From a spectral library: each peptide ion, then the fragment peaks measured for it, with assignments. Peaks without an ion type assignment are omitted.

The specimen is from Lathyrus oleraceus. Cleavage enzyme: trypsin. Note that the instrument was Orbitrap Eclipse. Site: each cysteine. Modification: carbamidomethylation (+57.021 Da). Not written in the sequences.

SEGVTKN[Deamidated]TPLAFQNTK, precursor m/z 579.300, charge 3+
120.081 10 immonium F
129.102 36 y1-H2O+
147.113 8 y1+
183.149 23 internal PL-CO
189.087 44 a2+
211.144 8 internal PL
217.082 25 b2+
230.150 22 y2-H2O+
244.130 6 internal KN[Deamidated]
248.161 9 y2+
274.104 13 b3+
345.178 19 y3-NH3+
362.204 15 y3+
373.173 6 b4+
446.224 8 internal TKN[Deamidated]T
458.226 9 b9++
459.756 31 y8++
473.236 12 y4-NH3+
490.263 15 y4+
584.305 6 b6-H2O+
602.316 14 b6+
637.331 43 y5+
671.348 9 internal PLAFQN
682.366 6 y12++
708.368 100 y6+
760.409 20 y14++
800.378 22 b8-H2O+
818.390 32 b8+
821.452 29 y7+
918.504 42 y8+
1019.549 8 y9+
1134.578 13 y10+
Match confidence: 0.98